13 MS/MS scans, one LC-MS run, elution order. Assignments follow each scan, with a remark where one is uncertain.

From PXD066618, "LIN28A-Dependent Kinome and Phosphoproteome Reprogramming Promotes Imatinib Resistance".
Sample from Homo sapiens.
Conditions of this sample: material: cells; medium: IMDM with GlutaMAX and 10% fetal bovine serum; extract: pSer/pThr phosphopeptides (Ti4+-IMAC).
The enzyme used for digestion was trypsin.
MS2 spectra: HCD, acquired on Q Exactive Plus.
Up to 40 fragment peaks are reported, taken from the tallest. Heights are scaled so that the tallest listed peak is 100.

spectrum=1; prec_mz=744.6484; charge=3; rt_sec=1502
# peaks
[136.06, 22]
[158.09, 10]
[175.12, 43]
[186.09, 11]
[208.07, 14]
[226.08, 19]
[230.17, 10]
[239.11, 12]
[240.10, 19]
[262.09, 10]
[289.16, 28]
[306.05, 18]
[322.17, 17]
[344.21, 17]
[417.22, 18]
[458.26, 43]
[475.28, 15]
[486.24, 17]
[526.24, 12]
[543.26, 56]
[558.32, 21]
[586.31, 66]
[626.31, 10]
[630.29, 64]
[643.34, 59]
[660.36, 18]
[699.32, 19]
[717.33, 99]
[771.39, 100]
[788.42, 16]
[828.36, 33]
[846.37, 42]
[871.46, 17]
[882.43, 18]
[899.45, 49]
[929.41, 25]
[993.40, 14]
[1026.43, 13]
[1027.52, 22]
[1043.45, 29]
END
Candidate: [TMT6plex]-NNQGQQQNM[Oxidation]ESSGS[Phospho]QGGR
Match confidence: 99%
Assigned peaks: 158.09 [y1-17]; 175.12 [y1]; 186.09 [internal QG]; 230.17 [tag ion]; 262.09 [internal NM[Oxidation]]; 289.16 [y3]; 344.21 [b1]; 417.22 [y4]; 458.26 [b2]; 486.24 [y5-98]; 543.26 [y6-98]; 558.32 [a3]; 586.31 [b3]; 626.31 [b4-17]; 630.29 [y7-98]; 643.34 [b4]; 717.33 [y8-98]; 771.39 [b5]; 846.37 [y9-98]; 871.46 [a6]; 882.43 [b6-17]; 899.45 [b6]; 993.40 [y10-98]; 1027.52 [b7]

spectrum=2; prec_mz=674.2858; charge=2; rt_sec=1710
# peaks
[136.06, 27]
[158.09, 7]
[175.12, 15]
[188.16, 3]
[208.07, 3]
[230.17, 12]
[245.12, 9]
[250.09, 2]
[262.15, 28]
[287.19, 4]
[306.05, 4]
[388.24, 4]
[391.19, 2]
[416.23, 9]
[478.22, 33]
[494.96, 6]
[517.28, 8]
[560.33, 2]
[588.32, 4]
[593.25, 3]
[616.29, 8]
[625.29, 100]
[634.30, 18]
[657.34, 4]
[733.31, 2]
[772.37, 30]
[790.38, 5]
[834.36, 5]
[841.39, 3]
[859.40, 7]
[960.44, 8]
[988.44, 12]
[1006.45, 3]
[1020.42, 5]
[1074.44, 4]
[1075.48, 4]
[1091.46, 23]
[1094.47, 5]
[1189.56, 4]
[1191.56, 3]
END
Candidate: [TMT6plex]-GETAS[Phospho]DSESR
Match confidence: 99%
Assigned peaks: 158.09 [y1-17]; 175.12 [y1]; 230.17 [tag ion]; 245.12 [y2-17]; 262.15 [y2]; 287.19 [b1]; 388.24 [a2]; 391.19 [y3]; 416.23 [b2]; 478.22 [y4]; 517.28 [b3]; 560.33 [a4]; 588.32 [b4]; 593.25 [y5]; 625.29 [precursor-98(2+)]; 657.34 [b5-98]; 733.31 [y7-98]; 772.37 [b6-98]; 834.36 [y8-98]; 859.40 [b7-98]; 988.44 [b8-98]; 1075.48 [b9-98]

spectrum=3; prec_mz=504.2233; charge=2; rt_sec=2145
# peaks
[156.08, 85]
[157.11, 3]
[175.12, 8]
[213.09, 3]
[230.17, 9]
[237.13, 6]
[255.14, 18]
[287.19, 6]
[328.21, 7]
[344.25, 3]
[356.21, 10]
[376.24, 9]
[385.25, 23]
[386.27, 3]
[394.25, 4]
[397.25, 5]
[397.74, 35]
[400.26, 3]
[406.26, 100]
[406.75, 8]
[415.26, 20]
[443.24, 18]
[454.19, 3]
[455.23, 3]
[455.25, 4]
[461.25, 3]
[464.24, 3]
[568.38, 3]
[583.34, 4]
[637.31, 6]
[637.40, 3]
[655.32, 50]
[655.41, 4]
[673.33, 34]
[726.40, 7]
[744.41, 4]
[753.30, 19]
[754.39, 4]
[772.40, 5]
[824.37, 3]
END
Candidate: [TMT6plex]-GS[Phospho]SPDVH
Match confidence: 95%
Assigned peaks: 156.08 [y1]; 230.17 [tag ion]; 237.13 [y2-18]; 255.14 [y2]; 287.19 [b1]; 356.21 [b2-98]; 443.24 [b3-98]; 454.19 [b2]; 455.23 [precursor-98(2+)]; 655.32 [b5-98]; 753.30 [b5]; 754.39 [b6-98]

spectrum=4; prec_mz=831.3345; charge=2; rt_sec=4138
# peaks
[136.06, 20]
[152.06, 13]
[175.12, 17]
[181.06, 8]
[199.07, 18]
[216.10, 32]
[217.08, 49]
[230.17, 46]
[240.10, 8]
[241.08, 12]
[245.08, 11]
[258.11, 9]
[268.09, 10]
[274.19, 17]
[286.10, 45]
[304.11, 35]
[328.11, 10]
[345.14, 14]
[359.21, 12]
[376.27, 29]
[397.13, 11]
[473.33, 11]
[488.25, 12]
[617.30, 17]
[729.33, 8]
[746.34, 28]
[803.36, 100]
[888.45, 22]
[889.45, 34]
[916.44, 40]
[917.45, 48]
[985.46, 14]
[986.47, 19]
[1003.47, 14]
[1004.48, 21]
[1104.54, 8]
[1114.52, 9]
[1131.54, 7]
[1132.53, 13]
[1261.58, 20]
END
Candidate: [TMT6plex]-EEEEGISQESS[Phospho]E
Match confidence: 95%
Assigned peaks: 217.08 [y2-98]; 230.17 [tag ion]; 304.11 [y3-98]; 345.14 [internal SQE]; 359.21 [b1]; 488.25 [b2]; 617.30 [b3]; 746.34 [b4]; 803.36 [b5]; 888.45 [a6]; 916.44 [b6]; 985.46 [b7-18]; 1003.47 [b7]; 1131.54 [b8]

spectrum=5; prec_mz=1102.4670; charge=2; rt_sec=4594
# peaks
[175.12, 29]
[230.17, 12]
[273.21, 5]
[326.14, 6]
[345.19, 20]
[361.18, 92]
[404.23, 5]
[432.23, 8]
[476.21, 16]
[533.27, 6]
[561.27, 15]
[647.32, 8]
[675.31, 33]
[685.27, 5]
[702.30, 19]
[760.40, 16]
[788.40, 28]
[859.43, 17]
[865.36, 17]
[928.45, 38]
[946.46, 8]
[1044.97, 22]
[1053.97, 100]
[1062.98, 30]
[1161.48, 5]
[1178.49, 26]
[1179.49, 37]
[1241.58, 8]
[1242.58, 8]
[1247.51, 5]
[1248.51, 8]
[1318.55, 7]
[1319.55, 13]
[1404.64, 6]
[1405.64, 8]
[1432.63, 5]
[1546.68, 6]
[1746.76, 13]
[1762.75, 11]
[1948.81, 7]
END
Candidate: [TMT6plex]-DSENLASPSEY[Phospho]PEN[Deamidated]GER
Match confidence: 80%
Other possibilities: something else (confidence 20%)
Assigned peaks: 175.12 [y1]; 230.17 [tag ion]; 345.19 [b1]; 361.18 [y3]; 404.23 [a2]; 432.23 [b2]; 476.21 [y4]; 533.27 [a3]; 561.27 [b3]; 647.32 [a4]; 675.31 [b4]; 685.27 [y6-17]; 702.30 [y6]; 760.40 [a5]; 788.40 [b5]; 859.43 [b6]; 928.45 [b7-18]; 946.46 [b7]; 1241.58 [b10-18]; 1242.58 [b10-18 iso1]

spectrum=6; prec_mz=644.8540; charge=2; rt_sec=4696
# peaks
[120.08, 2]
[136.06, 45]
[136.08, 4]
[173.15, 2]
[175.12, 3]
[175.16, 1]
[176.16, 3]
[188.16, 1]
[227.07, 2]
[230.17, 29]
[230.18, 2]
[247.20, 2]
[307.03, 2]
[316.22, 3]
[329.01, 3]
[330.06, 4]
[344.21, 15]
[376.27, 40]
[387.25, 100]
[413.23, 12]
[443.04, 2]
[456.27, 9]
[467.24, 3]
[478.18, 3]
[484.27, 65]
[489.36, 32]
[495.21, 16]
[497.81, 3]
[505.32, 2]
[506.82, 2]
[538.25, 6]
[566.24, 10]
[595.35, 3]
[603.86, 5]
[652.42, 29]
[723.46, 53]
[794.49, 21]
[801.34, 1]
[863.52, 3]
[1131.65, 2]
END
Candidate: [TMT6plex]-NC[Trioxidation]AAYLK[TMT6plex]
Match confidence: 90%
Assigned peaks: 136.08 [imm. Y]; 230.17 [tag ion]; 316.22 [a1]; 344.21 [b1]; 376.27 [y1]; 478.18 [b2-17]; 489.36 [y2]; 495.21 [b2]; 538.25 [a3]; 566.24 [b3]; 652.42 [y3]; 723.46 [y4]; 794.49 [y5]

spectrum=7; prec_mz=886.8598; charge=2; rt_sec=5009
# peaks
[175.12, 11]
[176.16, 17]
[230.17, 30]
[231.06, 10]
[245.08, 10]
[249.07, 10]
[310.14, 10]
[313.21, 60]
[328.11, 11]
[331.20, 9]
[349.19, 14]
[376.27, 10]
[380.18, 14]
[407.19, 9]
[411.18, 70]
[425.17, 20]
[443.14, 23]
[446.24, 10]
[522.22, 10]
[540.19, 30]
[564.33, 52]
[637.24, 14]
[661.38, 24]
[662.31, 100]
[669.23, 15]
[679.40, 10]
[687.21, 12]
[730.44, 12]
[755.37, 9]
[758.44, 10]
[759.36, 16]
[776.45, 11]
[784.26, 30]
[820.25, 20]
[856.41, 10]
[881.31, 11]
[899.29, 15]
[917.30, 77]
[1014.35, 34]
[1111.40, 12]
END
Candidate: [TMT6plex]-T[Phospho]PPGPPPPDDDEDD
Match confidence: 90%
Assigned peaks: 230.17 [tag ion]; 231.06 [y2-18]; 245.08 [internal DE]; 249.07 [y2]; 310.14 [internal PPD]; 328.11 [internal PDD]; 349.19 [internal PPGP]; 407.19 [internal PPPD]; 411.18 [b1]; 425.17 [internal PPDD]; 443.14 [internal PDDD]; 446.24 [internal PPGPP]; 522.22 [internal PPPDD]; 540.19 [internal PPDDD]; 564.33 [b4-98]; 637.24 [internal PPPDDD]; 661.38 [b5-98]; 662.31 [b4]; 669.23 [internal PPDDDE]; 687.21 [internal PDDDED]; 758.44 [b6-98]; 759.36 [b5]; 820.25 [y7]; 856.41 [b6]; 899.29 [y8-18]; 917.30 [y8]; 1014.35 [y9]; 1111.40 [y10]

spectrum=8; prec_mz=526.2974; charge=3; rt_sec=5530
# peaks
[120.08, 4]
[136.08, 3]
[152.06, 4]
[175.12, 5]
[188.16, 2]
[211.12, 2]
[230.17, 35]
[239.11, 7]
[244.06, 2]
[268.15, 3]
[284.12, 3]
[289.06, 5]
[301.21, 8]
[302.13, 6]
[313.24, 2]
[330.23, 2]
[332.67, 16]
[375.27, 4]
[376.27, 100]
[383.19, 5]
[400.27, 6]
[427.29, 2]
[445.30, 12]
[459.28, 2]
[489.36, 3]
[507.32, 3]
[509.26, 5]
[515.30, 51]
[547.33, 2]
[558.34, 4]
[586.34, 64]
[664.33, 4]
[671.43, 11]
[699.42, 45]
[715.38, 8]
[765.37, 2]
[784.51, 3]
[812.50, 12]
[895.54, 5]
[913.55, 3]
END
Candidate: [TMT6plex]-AVDALLTHC[Trioxidation]K[TMT6plex]
Match confidence: 90%
Assigned peaks: 211.12 [internal TH-28]; 230.17 [tag ion]; 239.11 [internal TH]; 289.06 [internal HC[Trioxidation]]; 301.21 [b1]; 332.67 [y3(2+)]; 376.27 [y1]; 383.19 [y4(2+)]; 400.27 [b2]; 509.26 [y2-18]; 515.30 [b3]; 558.34 [a4]; 586.34 [b4]; 664.33 [y3]; 671.43 [a5]; 699.42 [b5]; 765.37 [y4]; 784.51 [a6]; 812.50 [b6]; 895.54 [b7-18]; 913.55 [b7]

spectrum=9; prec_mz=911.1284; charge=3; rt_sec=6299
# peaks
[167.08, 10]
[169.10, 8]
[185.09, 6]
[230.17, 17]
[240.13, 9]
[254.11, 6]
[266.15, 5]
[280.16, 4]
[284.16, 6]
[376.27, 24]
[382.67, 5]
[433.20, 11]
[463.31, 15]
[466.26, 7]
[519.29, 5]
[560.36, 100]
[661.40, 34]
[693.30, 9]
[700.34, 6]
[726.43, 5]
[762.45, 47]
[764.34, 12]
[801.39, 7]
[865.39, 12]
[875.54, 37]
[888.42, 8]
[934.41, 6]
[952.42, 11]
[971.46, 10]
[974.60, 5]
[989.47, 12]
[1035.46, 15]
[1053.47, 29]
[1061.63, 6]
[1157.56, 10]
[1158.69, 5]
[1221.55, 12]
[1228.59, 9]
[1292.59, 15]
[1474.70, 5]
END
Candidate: [TMT6plex]-DSM[Oxidation]NATSTPAALS[Phospho]PSVLTTPSK[TMT6plex] via the M+1 peak
Match confidence: 99%
Assigned peaks: 167.08 [internal PS-18]; 169.10 [internal PA]; 185.09 [internal PS]; 230.17 [tag ion]; 240.13 [internal PAA]; 266.15 [internal PSV-18]; 284.16 [internal PSV]; 376.27 [y1]; 463.31 [y2]; 560.36 [y3]; 661.40 [y4]; 693.30 [b4]; 700.34 [b5-64]; 762.45 [y5]; 764.34 [b5]; 801.39 [b6-64]; 865.39 [b6]; 875.54 [y6]; 888.42 [b7-64]; 934.41 [b7-18]; 952.42 [b7]; 974.60 [y7]; 989.47 [b8-64]; 1035.46 [b8-18]; 1053.47 [b8]; 1061.63 [y8]; 1157.56 [b10-64]; 1158.69 [y9]; 1221.55 [b10]; 1228.59 [b11-64]; 1292.59 [b11]; 1474.70 [b13-98]

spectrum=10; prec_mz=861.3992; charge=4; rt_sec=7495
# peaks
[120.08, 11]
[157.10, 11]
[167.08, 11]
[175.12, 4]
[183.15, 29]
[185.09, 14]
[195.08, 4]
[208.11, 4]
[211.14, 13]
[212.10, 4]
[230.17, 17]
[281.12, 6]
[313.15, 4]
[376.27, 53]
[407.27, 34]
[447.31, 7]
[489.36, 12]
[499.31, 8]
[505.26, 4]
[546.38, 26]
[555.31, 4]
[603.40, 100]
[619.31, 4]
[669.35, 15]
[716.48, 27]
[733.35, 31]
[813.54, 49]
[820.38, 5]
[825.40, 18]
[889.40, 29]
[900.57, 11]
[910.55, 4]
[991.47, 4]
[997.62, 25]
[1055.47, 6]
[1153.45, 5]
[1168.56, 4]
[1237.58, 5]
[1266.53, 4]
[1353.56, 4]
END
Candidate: [TMT6plex]-M[Oxidation]QNNSS[Phospho]PS[Phospho]ISPNTSFTSDGSPSPLGGIK[TMT6plex] via the M+1 peak
Match confidence: 50%
Other possibilities: [TMT6plex]-M[Oxidation]QNNSS[Phospho]PSIS[Phospho]PNTSFTSDGSPSPLGGIK[TMT6plex] via the M+1 peak (confidence 35%); something else (confidence 15%)
The doubt is over which residue is modified.
Assigned peaks for the leading candidate: 120.08 [imm. F]; 157.10 [internal SP-28]; 167.08 [internal SP-18]; 183.15 [internal PL-28]; 185.09 [internal SP]; 211.14 [internal PL]; 212.10 [internal PN]; 230.17 [tag ion]; 313.15 [internal PNT]; 376.27 [y1]; 407.27 [y6(2+)]; 489.36 [y2]; 499.31 [y8(2+)]; 505.26 [b2]; 546.38 [y3]; 555.31 [b3-64]; 603.40 [y4]; 619.31 [b3]; 669.35 [b4-64]; 716.48 [y5]; 733.35 [b4]; 813.54 [y6]; 820.38 [b5]; 889.40 [b6-98]; 900.57 [y7]; 997.62 [y8]; 1153.45 [b8-98]; 1266.53 [b9-98]; 1353.56 [b10-98]

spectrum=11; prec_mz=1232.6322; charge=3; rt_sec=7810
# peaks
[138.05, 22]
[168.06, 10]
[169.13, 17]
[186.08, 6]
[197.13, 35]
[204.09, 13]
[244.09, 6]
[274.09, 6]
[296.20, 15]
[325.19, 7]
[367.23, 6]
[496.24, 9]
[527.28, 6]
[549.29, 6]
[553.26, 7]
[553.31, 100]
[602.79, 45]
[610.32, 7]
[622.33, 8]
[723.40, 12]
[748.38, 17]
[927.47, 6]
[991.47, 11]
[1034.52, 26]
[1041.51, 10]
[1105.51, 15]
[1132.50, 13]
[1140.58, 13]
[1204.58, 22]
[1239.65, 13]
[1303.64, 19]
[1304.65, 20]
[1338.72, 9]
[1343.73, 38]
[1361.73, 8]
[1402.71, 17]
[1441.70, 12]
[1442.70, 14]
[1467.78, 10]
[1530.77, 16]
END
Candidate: [TMT6plex]-ATM[Oxidation]AQNENVVVQPVVAENIPVIPLSDS[Phospho]PPPSR via the M+2 peak
Match confidence: 90%
Assigned peaks: 169.13 [internal PV-28]; 197.13 [internal PV]; 244.09 [internal NE]; 296.20 [internal PVV]; 325.19 [internal VQP]; 367.23 [internal PVVA]; 549.29 [b3]; 553.31 [y5]; 610.32 [internal PVVAEN]; 622.33 [y6-98]; 748.38 [b5]; 927.47 [b7-64]; 991.47 [b7]; 1034.52 [y10-98]; 1041.51 [b8-64]; 1105.51 [b8]; 1132.50 [y10]; 1140.58 [b9-64]; 1204.58 [b9]; 1239.65 [b10-64]; 1303.64 [b10]; 1304.65 [b10 iso1]; 1338.72 [b11-64]; 1343.73 [y13-98]; 1402.71 [b11]; 1441.70 [y13]; 1442.70 [y13 iso1]; 1530.77 [b12]

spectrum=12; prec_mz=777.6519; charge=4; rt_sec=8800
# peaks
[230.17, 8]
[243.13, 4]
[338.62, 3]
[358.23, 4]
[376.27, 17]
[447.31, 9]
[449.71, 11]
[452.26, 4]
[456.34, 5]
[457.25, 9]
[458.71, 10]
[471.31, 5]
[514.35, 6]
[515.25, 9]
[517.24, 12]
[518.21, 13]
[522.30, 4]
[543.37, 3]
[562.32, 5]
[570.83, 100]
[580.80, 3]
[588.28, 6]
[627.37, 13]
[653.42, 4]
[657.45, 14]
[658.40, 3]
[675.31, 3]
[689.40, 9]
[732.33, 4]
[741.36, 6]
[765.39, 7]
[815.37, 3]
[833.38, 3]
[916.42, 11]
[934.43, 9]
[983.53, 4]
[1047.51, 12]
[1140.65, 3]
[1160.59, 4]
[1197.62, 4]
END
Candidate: [TMT6plex]-TYYSGDLLFSVDILRN[Deamidated]VT[Phospho]DTFK[TMT6plex] via the M+1 peak
Match confidence: 50%
Other possibilities: something else (confidence 50%)
Assigned peaks: 230.17 [tag ion]; 376.27 [y1]; 916.42 [b6]

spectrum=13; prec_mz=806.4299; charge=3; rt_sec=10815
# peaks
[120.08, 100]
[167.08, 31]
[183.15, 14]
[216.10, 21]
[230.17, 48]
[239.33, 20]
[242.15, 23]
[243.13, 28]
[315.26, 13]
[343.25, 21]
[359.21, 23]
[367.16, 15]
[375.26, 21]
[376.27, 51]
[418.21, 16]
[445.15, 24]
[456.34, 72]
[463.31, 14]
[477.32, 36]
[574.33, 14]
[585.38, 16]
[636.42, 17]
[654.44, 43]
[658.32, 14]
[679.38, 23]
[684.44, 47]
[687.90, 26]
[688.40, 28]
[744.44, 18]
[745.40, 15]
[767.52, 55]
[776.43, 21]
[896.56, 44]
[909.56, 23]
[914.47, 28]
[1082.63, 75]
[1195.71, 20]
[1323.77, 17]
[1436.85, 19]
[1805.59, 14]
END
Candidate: [TMT6plex]-IIPTLEEGLQLPS[Phospho]PTATSQL
Match confidence: 65%
Other possibilities: [TMT6plex]-IIPTLEEGLQLPSPTATS[Phospho]QL (confidence 10%); [TMT6plex]-IIPTLEEGLQLPSPTAT[Phospho]SQL (confidence 5%); [TMT6plex]-IIPTLEEGLQLPSPT[Phospho]ATSQL (confidence 5%)
The doubt is over which residue is modified.
Assigned peaks for the leading candidate: 230.17 [tag ion]; 242.15 [y2-18]; 243.13 [y2-17]; 315.26 [a1]; 343.25 [b1]; 456.34 [b2]; 636.42 [b4-18]; 654.44 [b4]; 767.52 [b5]; 896.56 [b6]; 1082.63 [b8]; 1195.71 [b9]; 1323.77 [b10]; 1436.85 [b11]